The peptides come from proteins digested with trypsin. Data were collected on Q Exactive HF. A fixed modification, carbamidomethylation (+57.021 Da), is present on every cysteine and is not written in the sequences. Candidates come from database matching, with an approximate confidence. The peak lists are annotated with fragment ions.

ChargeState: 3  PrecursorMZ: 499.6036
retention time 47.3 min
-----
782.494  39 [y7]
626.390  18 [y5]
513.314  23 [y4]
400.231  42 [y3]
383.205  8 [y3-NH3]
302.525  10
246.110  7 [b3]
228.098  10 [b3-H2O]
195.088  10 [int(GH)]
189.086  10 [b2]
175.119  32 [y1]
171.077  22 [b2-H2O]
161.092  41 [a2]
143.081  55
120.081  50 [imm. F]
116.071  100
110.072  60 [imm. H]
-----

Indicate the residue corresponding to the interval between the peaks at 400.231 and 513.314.
A residue mass of 113.084, that of leucine or isoleucine (L/I), matches the observed gap of 113.083.

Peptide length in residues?
Number of residues: 15.

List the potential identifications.
STGAFGGHGVILPQR
Confidence: firm

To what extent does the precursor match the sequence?
theoretical_mz=499.6038; error=-0.4 ppm.

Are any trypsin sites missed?
Zero.

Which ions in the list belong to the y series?
y1, y3, y4, y5 and y7.

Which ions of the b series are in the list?
b2 and b3.